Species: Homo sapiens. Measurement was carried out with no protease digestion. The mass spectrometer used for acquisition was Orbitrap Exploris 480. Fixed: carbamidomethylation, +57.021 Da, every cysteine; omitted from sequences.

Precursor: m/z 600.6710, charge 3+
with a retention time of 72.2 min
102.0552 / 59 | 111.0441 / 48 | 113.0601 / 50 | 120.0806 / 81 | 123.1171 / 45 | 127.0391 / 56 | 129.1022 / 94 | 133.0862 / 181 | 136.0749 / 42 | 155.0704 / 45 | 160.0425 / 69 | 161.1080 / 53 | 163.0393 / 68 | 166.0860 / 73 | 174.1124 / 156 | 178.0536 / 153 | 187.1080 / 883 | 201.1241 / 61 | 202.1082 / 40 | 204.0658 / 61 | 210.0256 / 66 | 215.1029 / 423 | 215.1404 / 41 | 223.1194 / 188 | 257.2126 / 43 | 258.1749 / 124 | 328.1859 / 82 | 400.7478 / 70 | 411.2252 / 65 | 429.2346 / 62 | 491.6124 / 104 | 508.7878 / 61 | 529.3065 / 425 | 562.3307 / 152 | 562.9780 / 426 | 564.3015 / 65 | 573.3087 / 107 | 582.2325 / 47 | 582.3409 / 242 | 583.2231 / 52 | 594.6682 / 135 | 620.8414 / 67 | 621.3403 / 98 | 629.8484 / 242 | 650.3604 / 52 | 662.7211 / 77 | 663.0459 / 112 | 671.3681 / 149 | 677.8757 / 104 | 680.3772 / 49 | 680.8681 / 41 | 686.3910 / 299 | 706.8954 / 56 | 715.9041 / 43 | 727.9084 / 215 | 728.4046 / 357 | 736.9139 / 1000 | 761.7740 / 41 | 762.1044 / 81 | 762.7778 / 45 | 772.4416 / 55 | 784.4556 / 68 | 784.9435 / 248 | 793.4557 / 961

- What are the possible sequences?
  1) DVLTLLESEREARRL (confidence 99%)

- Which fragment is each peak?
  102.0552,imm(E)
187.1080,a2
215.1029,b2
215.1404,internal-LT
258.1749,y4++
328.1859,b3
400.7478,y6++
411.2252,b4-H2O
429.2346,b4
491.6124,y12+++
508.7878,y8++
529.3065,y13+++
562.3307,y14+++
564.3015,y9-H2O++
573.3087,y9++
594.6682,parent-H2O+++
620.8414,y10-H2O++
621.3403,y10-NH3++
629.8484,y10++
677.8757,y11-NH3++
686.3910,y11++
727.9084,y12-H2O++
728.4046,y12-NH3++
736.9139,y12++
784.4556,b7
784.9435,y13-NH3++
793.4557,y13++